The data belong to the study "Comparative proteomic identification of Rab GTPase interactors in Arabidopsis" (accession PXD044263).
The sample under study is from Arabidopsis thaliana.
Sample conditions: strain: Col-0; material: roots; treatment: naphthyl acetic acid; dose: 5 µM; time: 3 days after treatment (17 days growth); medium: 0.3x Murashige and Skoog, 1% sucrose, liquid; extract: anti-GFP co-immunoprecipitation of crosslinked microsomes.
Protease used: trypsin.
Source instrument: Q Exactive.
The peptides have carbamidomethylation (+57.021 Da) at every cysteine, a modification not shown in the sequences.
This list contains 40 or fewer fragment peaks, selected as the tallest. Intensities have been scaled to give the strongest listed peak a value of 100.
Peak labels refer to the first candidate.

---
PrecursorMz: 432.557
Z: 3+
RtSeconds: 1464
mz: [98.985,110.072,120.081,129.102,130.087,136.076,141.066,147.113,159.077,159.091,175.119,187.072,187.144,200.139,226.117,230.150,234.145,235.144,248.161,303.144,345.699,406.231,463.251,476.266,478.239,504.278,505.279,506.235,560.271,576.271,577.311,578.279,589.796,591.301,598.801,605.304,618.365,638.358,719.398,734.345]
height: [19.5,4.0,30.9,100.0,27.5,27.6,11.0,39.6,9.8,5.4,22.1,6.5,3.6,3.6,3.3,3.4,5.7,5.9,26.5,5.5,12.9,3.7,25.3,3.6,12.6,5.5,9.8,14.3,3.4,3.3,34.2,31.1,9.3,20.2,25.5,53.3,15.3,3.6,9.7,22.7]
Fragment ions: y1 +K (147.11) | y2 +T (248.16) | y4 +GT (406.23) | y5 +G (463.25) | y6 +D (578.28) | y11++ (598.80) | b4 (476.27) | b5 +E (605.30) | y1-H2O (129.10) | y1-NH3 (130.09) | y2-H2O (230.15) | y6-H2O (560.27) | y11-H2O++ (589.80) | a2 (235.14) | a5 (577.31) | internal GT-H2O (141.07) | internal GT (159.08) | internal GE (187.07) | internal YRGE (506.24) | imm. Y (136.08)
Hits:
1) VYRGEIDGGTTK	0.99
Intensity explained: 68%; Measured neutral mass: 1294.649 Da; Order not shown by the fragments: Y2-G4, G9-T10